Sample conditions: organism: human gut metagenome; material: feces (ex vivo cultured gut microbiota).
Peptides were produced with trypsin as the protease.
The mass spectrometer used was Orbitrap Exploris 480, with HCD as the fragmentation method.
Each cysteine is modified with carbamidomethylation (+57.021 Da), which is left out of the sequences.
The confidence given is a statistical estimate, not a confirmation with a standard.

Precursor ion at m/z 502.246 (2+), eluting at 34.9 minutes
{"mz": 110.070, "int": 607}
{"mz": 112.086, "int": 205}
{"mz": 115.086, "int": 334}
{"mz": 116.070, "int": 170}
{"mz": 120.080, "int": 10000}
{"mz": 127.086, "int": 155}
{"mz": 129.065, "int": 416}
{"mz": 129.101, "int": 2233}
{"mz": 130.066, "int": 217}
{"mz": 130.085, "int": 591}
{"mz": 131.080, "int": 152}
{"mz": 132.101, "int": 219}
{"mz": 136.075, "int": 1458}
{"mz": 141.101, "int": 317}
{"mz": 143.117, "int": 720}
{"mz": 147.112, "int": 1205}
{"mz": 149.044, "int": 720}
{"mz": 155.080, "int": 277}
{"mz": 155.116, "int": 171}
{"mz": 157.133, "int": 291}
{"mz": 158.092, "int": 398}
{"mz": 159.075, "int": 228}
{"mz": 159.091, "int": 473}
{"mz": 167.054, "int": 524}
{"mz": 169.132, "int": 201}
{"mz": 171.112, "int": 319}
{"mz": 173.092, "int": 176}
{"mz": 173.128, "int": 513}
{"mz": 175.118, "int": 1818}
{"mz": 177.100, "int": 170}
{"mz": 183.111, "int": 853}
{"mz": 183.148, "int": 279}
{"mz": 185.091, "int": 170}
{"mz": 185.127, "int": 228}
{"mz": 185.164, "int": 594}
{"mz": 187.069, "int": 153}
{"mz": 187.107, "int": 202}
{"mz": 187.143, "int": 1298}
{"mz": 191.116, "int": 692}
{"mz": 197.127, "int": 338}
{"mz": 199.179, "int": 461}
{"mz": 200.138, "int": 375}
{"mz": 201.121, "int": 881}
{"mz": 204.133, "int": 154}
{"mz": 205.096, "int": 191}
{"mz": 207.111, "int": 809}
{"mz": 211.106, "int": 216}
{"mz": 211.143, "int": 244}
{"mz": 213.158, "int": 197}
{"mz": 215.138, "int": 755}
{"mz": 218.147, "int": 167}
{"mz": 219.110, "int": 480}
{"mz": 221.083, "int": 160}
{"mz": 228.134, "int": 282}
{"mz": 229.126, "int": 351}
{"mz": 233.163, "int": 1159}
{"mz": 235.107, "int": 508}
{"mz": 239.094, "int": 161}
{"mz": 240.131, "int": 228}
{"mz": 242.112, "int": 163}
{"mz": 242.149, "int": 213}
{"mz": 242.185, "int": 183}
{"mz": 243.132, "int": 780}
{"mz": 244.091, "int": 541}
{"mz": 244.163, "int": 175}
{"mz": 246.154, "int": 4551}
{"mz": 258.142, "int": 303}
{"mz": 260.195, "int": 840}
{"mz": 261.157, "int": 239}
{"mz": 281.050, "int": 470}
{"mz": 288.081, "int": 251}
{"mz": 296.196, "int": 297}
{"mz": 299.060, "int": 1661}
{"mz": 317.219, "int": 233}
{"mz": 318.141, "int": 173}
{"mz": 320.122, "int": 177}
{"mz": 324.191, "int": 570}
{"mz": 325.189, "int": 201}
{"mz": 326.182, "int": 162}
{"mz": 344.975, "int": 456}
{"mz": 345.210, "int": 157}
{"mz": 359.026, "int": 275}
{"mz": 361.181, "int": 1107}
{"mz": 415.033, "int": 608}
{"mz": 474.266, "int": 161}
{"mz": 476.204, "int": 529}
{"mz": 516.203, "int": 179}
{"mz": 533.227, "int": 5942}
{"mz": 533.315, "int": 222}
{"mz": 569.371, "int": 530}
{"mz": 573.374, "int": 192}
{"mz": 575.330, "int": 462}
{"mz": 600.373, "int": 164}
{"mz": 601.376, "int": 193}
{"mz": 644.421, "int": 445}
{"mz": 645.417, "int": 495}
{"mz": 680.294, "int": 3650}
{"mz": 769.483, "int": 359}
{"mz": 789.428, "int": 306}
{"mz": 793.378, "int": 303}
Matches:
  (-17.03)-QVLFGDDAR (prob. 0.99)
Modified residues: cyclisation to pyroglutamate on the N-terminus; Bonds covered: 7 of 8
Annotated peaks:
y1: 175.118
y2: 246.154
y3: 361.181
y4: 476.204
y5: 533.227
y6: 680.294
y7: 793.378
b2: 211.106
b3: 324.191
y1-NH3: 158.092
y2-NH3: 229.126
y5-NH3: 516.203
a2: 183.111
a3: 296.196
int. DA-CO: 159.075
int. FG-CO: 177.100
int. VL-CO: 185.164
int. DA: 187.069
int. FG: 205.096
int. VL: 213.158
int. LF-CO: 233.163
int. LF: 261.157
int. GDD: 288.081
int. FGD: 320.122
R-NH3 immonium: 112.086
F immonium: 120.080